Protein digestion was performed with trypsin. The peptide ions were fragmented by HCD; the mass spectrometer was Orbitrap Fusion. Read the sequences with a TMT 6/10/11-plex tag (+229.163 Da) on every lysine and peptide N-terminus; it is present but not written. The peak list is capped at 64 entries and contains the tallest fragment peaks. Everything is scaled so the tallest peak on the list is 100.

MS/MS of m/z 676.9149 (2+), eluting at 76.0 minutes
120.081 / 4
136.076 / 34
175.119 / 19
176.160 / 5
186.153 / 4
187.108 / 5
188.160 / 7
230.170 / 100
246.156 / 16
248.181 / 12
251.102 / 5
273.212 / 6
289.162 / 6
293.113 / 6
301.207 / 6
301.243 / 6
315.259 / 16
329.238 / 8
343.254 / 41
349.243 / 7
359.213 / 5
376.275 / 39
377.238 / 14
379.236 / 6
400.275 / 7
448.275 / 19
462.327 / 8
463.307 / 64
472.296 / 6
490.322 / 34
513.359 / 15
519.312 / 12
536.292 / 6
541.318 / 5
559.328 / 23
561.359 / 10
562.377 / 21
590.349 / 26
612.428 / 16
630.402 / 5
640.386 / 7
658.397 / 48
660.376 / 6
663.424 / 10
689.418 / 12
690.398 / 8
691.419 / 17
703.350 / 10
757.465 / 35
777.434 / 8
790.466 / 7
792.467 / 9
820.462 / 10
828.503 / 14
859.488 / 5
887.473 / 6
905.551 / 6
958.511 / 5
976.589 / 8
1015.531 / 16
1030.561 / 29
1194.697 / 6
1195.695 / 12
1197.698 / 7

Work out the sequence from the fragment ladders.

The precursor, m/z 676.9149 with charge state 2+, has neutral mass 1351.815 Da.

Here is the y series, read from the C-terminus and starting from water plus a proton (19.018):
y1 376.275: +357.257 = K(+229.16)
y2 463.307: +87.032 = S
y4 663.424: +200.117 = tentatively L/I + S, or T + V, order unknown
y5 792.467: +129.043 = E
y6 905.551: +113.084 = L/I
y7 976.589: +71.038 = A
Mass difference, last y ion to MH+: 376.23 = F with the terminal +229.16

b ions: N-terminus first, starting mass one proton (1.007):
b1 377.238: +376.231 = F with the terminal +229.16
b2 448.275: +71.037 = A
b3 561.359: +113.084 = L/I
b4 690.398: +129.039 = E
b5 777.434: +87.036 = S
(MH+ - H2O) less the final b ion: 557.38 = an unresolved gap

The complement of y 463.307 lies 113.09 from b 777.434: L/I

Assigned peptide FAIESISK, theoretical mass 1351.812 Da. Note that the steps do not separate L from I.

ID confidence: 0.99
Ions assigned:
immonium F	120.081
tag ion	230.170
a1	349.243
y1	376.275
b1	377.238
b2	448.275
y2	463.307
b3	561.359
y4	663.424
b4	690.398
b5	777.434
y5	792.467
y6	905.551
y7	976.589